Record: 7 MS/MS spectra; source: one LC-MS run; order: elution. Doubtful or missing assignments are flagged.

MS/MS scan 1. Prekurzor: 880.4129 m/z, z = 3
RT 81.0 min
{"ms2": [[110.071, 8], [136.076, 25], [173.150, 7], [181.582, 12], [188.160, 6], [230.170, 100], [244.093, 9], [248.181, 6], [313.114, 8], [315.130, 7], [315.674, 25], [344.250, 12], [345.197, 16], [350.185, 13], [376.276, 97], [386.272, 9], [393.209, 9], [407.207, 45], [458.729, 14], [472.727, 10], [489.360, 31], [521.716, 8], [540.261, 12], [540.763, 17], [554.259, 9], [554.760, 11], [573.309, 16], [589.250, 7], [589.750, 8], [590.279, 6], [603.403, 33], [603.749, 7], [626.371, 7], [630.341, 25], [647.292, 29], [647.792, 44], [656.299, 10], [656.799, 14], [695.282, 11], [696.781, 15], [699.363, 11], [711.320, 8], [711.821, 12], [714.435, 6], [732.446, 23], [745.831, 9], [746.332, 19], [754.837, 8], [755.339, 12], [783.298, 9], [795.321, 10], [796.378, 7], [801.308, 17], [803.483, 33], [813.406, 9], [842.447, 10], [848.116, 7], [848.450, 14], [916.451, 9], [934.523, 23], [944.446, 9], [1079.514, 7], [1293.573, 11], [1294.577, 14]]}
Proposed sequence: [+229.1629]-REDS[+79.9663]NMYADQSVMAENIK[+229.1629]
Reliability: firm
Calculated mass: 2638.2174 Da
Mass error: -0.2 ppm
Precursor neutral mass: 2638.217 Da
Annotation: 230.170 = whole tag | 376.276 = y1 | 407.207 = b5-98^2 | 647.792 = b9-98^2 isotope | 803.483 = y5 | 603.403 = y3 | 489.360 = y2 | 647.292 = b9-98^2 | 136.076 = imm(Y) | 630.341 = b3 | 315.674 = b3^2 | 934.523 = y6 | 732.446 = y4 | 1294.577 = b9-98 isotope | 350.185 = b4-98^2 | 755.339 = b11-98^2 isotope | 711.821 = b10-98^2 isotope | 699.363 = b4-98 | 554.760 = b7-98^2 isotope | 1293.573 = b9-98 | 472.727 = b6-98^2 | 244.093 = internal DQ | 813.406 = b5-98 | 554.259 = b7-98^2 | 386.272 = b1 | 944.446 = b6-98 | 754.837 = b11-98^2 | 521.716 = b6^2 | 711.320 = b10-98^2 | 315.130 = internal ADQ | 714.435 = y4-18

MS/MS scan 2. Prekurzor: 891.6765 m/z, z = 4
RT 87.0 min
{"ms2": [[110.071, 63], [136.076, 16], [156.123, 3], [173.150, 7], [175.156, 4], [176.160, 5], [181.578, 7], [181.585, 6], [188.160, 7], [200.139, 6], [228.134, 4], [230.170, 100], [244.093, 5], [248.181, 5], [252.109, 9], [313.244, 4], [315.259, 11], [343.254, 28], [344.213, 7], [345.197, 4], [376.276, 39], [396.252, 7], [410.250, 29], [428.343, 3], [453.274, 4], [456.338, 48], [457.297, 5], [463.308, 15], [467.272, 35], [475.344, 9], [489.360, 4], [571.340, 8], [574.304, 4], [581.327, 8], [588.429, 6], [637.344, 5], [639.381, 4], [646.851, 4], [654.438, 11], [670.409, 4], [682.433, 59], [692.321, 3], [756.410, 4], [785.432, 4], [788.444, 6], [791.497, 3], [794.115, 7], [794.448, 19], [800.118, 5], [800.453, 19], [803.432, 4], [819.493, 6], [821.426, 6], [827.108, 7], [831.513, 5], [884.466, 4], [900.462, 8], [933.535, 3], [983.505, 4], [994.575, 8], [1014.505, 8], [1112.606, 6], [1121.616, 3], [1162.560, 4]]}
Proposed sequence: [+229.1629]-ILPEHNIDQDT[+79.9663]NYEES[+79.9663]VK[+229.1629]NENSK[+229.1629]
Reliability: speculative
Runners-up: [+229.1629]-ILPEHNIDQDTNY[+79.9663]EES[+79.9663]VK[+229.1629]NENSK[+229.1629] - speculative; [+229.1629]-ILPEHNIDQDT[+79.9663]NY[+79.9663]EESVK[+229.1629]NENSK[+229.1629] - speculative
The doubt is over which residue is modified.
Precursor neutral mass: 3562.677 Da
Annotation (top candidate): 230.170 = whole tag | 110.071 = imm(H) | 682.433 = b4 | 456.338 = b2 | 376.276 = y1 | 467.272 = b6^2 | 410.250 = b5^2 | 343.254 = b1 | 136.076 = imm(Y) | 463.308 = y2 | 654.438 = a4 | 315.259 = a1 | 252.109 = internal HN | 581.327 = b8^2 | 819.493 = b5 | 200.139 = internal NI-28 | 244.093 = internal DQ | 228.134 = internal NI | 791.497 = a5 | 428.343 = a2 | 933.535 = b6

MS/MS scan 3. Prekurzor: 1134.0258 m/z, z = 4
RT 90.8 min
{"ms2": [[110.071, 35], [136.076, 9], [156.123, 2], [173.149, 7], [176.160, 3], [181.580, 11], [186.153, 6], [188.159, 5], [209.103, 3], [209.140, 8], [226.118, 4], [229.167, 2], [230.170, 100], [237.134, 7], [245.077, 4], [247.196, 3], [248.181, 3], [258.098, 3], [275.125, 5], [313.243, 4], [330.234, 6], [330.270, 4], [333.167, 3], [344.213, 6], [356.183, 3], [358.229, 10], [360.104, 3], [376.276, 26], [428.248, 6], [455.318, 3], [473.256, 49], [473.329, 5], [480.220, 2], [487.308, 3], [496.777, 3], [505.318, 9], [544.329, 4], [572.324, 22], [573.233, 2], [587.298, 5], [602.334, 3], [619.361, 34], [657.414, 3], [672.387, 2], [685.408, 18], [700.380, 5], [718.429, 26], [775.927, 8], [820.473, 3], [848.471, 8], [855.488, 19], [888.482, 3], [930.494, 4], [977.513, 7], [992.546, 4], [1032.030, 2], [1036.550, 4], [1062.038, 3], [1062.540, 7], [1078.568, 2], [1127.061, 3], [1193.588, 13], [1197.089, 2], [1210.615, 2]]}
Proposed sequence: [+229.1629]-QDVLYETDK[+229.1629]PQTMDEAS[+79.9663]YEETVDEDAHHVNEK[+229.1629]
Reliability: tentative
Runners-up: [+229.1629]-QDVLYETDK[+229.1629]PQTMDEASYEET[+79.9663]VDEDAHHVNEK[+229.1629] - speculative; [+229.1629]-QDVLYETDK[+229.1629]PQTMDEASY[+79.9663]EETVDEDAHHVNEK[+229.1629] - speculative
The doubt is over which residue is modified.
Precursor neutral mass: 4532.074 Da
Annotation (top candidate): 230.170 = whole tag | 473.256 = b2 | 110.071 = imm(H) | 619.361 = y3 | 718.429 = y4 | 376.276 = y1 | 572.324 = b3 | 855.488 = y5 | 685.408 = b4 | 1193.588 = b8 | 358.229 = b1 | 505.318 = y2 | 136.076 = imm(Y) | 209.140 = internal HV-28 | 775.927 = b9^2 | 848.471 = b5 | 977.513 = b6 | 237.134 = internal HV | 330.234 = a1 | 428.248 = y5^2 | 275.125 = internal HH | 245.077 = internal DE | 544.329 = a3 | 226.118 = internal PQ | 992.546 = y6 | 930.494 = b12-17^2 | 602.334 = y3-17 | 209.103 = internal AH | 496.777 = y6^2 | 455.318 = internal K[+229.1629]P | 820.473 = a5 | 360.104 = internal DED | 1062.038 = b14^2 | 888.482 = b11^2 | 657.414 = a4 | 487.308 = y2-18 | 1078.568 = b7 | 480.220 = internal HVNE | 573.233 = internal PQTMD

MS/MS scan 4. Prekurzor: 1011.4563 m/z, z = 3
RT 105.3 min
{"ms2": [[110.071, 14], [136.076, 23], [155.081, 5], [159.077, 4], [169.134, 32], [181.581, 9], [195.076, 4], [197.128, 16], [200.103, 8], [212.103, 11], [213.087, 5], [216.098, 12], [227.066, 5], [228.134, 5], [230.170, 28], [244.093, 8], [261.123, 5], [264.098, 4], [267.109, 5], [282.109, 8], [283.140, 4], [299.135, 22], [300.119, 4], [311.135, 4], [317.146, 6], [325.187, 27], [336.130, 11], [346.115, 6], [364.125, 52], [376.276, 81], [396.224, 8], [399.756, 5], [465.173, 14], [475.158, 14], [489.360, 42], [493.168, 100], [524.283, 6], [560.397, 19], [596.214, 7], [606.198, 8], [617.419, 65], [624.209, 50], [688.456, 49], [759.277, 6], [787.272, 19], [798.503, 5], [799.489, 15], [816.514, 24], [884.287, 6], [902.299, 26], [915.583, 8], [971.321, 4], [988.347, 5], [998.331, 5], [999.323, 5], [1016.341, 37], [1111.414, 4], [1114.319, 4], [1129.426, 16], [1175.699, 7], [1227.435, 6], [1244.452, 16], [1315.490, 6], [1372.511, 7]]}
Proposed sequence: [+42.0106]-S[+79.9663]DHEMYDNIDAGASQTYPVQAGAIK[+229.1629]
Reliability: firm
Calculated mass: 3031.3473 Da
Mass error: -0.1 ppm
Precursor neutral mass: 3031.347 Da
Annotation: 493.168 = b4-98 | 376.276 = y1 | 617.419 = y4 | 364.125 = b3-98 | 624.209 = b5-98 | 688.456 = y5 | 489.360 = y2 | 1016.341 = b8-98 | 169.134 = internal PV-28 | 230.170 = whole tag | 325.187 = internal PVQ | 902.299 = b7-98 | 816.514 = y6 | 136.076 = imm(Y) | 299.135 = internal SQT-18 | 787.272 = b6-98 | 560.397 = y3 | 197.128 = internal PV | 1244.452 = b10-98 | 1129.426 = b9-98 | 799.489 = y6-17 | 110.071 = imm(H) | 216.098 = internal SQ | 915.583 = y7 | 396.224 = internal PVQA | 200.103 = internal QA | 244.093 = internal DAG | 1175.699 = y9 | 1372.511 = b12-98 | 524.283 = internal PVQAGA | 1315.490 = b11-98 | 317.146 = internal SQT | 227.066 = b2-98 | 267.109 = internal HE | 261.123 = internal YP | 228.134 = internal NI | 1114.319 = b8 | 159.077 = internal AS

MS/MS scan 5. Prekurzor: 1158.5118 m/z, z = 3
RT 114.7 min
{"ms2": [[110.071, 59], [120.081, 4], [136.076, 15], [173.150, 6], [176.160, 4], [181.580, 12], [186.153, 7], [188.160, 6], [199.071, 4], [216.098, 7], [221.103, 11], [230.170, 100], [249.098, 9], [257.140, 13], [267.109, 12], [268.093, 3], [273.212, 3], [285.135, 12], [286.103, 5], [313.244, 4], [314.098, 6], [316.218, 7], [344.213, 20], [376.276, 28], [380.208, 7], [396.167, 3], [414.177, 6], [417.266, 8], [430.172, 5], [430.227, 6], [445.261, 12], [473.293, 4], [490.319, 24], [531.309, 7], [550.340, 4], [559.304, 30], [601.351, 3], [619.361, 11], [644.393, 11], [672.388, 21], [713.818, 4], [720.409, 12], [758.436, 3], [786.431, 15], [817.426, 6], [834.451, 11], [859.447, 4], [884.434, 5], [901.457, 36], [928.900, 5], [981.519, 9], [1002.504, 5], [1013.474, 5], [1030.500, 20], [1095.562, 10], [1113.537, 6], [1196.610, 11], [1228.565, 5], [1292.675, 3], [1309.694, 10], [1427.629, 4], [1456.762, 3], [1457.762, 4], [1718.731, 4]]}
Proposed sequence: [+229.1629]-NTNLNDEM[+15.9949]DS[+79.9663]EYEHFLTNFNTENK[+229.1629]
Reliability: tentative
Runners-up: [+229.1629]-NTNLNDEM[+15.9949]DSEY[+79.9663]EHFLTNFNTENK[+229.1629] - tentative
The doubt is over which residue is modified.
Precursor neutral mass: 3472.514 Da
Annotation (top candidate): 230.170 = whole tag | 110.071 = imm(H) | 901.457 = b6 | 559.304 = b3 | 376.276 = y1 | 490.319 = y2 | 672.388 = b4 | 344.213 = b1 | 1030.500 = b7 | 786.431 = b5 | 136.076 = imm(Y) | 257.140 = internal HF-28 | 445.261 = b2 | 285.135 = internal HF | 267.109 = internal EH | 720.409 = y4 | 1196.610 = y8 | 644.393 = a4 | 619.361 = y3 | 834.451 = y5 | 1095.562 = y7 | 1309.694 = y9 | 981.519 = y6 | 249.098 = internal EH-18 | 417.266 = a2 | 531.309 = a3 | 216.098 = internal TN | 316.218 = a1 | 817.426 = y5-17 | 1113.537 = b8-64 | 414.177 = internal EHF | 1002.504 = a7 | 884.434 = b6-17 | 1228.565 = b9-64 | 1013.474 = b7-17 | 430.172 = internal YEH | 120.081 = imm(F) | 473.293 = y2-17 | 1457.762 = y10 isotope | 601.351 = y3-18 | 396.167 = internal EHF-18 | 1292.675 = y9-17 | 1456.762 = y10 | 758.436 = a5

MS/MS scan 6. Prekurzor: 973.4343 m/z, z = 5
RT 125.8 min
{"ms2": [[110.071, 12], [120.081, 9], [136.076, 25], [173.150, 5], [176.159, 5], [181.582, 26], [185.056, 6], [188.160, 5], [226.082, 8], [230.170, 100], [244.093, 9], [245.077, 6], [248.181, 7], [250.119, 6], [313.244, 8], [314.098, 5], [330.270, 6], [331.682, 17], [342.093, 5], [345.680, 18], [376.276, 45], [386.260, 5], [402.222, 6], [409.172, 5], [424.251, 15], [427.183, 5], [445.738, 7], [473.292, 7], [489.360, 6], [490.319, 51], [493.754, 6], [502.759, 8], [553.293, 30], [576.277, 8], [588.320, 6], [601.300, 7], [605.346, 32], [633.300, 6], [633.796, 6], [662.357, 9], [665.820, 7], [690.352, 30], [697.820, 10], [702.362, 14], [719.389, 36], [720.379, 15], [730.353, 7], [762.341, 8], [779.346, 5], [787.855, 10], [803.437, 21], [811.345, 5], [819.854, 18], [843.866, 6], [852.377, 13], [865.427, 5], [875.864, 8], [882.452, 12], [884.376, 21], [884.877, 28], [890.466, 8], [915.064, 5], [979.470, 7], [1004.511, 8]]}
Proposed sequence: [+229.1629]-GHEHLSNM[+15.9949]NEEDEIENEIK[+229.1629]DDNFELS[+79.9663]DENYNDNK[+229.1629]
Reliability: firm
Calculated mass: 4862.1383 Da
Mass error: -0.7 ppm
Precursor neutral mass: 4862.135 Da
Annotation: 230.170 = whole tag | 490.319 = y2 | 376.276 = y1 | 719.389 = y4 | 605.346 = y3 | 690.352 = b4 | 553.293 = b3 | 884.877 = b13^2 isotope | 136.076 = imm(Y) | 803.437 = b5 | 884.376 = b13^2 | 345.680 = b4^2 | 819.854 = b12^2 | 424.251 = b2 | 702.362 = y4-17 | 110.071 = imm(H) | 882.452 = y5 | 697.820 = b10^2 | 120.081 = imm(F) | 662.357 = a4 | 244.093 = internal NE | 890.466 = b6 | 502.759 = b7^2 | 576.277 = b8^2 | 762.341 = b11^2 | 1004.511 = b7 | 875.864 = b13-17^2 | 226.082 = internal NE-18 | 979.470 = y6-17 | 473.292 = y2-17 | 445.738 = b6^2 | 402.222 = b5^2 | 245.077 = internal ED | 633.796 = b9^2 isotope | 633.300 = b9^2 | 588.320 = y3-17 | 493.754 = b7-18^2 | 811.345 = b12-17^2 | 865.427 = y5-17

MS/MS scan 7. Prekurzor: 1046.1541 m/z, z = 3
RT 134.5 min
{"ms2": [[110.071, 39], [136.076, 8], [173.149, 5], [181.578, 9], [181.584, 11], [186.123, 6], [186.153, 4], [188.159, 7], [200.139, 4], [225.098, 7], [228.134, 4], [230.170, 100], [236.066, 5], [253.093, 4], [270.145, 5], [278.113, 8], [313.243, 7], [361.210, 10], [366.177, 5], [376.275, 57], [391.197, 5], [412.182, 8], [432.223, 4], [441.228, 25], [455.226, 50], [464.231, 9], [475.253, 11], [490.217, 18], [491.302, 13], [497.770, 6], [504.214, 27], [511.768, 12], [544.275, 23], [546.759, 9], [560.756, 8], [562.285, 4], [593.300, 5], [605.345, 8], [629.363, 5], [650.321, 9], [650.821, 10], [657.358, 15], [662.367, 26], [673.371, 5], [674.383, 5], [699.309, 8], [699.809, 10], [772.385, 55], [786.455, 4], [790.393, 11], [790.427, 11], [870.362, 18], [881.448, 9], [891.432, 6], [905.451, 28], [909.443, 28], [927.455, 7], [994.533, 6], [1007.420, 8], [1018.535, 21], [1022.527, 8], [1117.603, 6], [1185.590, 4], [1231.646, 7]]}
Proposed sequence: [+229.1629]-MNS[+79.9663]IDHIYNIDS[+79.9663]LNVIDQGNDK[+229.1629]
Reliability: firm
Calculated mass: 3135.4391 Da
Mass error: +0.4 ppm
Precursor neutral mass: 3135.440 Da
Annotation: 230.170 = whole tag | 376.275 = y1 | 772.385 = b5-98 | 455.226 = b6-98^2 | 110.071 = imm(H) | 909.443 = b6-98 | 905.451 = y6 | 504.214 = b6^2 | 662.367 = y4 | 544.275 = b3-98 | 1018.535 = y7 | 870.362 = b5 | 657.358 = b4-98 | 491.302 = y2 | 511.768 = b7-98^2 | 475.253 = b2 | 790.427 = y5 | 650.821 = b9-98^2 isotope | 361.210 = b1 | 699.809 = b9^2 isotope | 650.321 = b9-98^2 | 1022.527 = b7-98 | 1007.420 = b6 | 560.756 = b7^2 | 136.076 = imm(Y) | 278.113 = internal YN | 699.309 = b9^2 | 605.345 = y3 | 225.098 = internal DH-28 | 1231.646 = y9 | 1117.603 = y8 | 366.177 = internal IDH | 391.197 = internal IYN | 593.300 = b8-98^2 | 228.134 = internal NI | 253.093 = internal DH | 200.139 = internal NI-28 | 1185.590 = b8-98

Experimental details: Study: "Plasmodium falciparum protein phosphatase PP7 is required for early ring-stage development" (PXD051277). The sample is from Plasmodium falciparum 3D7. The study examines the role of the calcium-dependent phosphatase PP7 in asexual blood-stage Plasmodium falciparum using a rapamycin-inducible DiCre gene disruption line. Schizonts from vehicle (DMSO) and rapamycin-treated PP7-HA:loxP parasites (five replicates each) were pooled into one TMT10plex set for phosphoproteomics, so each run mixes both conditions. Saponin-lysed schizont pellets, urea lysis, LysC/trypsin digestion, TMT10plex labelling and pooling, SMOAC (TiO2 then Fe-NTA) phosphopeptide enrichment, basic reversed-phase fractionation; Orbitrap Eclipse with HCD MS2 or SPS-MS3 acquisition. Sample details: strain: 3D7 DiCre PP7-HA:loxP; material: schizonts (saponin-lysed parasite pellet); medium: RPMI 1640 with Albumax II in human erythrocytes; extract: SMOAC phosphopeptide enrichment, basic reversed-phase fractionation; tmt channels: vehicle (DMSO) vs rapamycin-induced PP7 disruption, 5 each; fraction: fraction 4. Digestion enzyme: trypsin. The instrument in this experiment was Orbitrap Eclipse; ions were fragmented by HCD.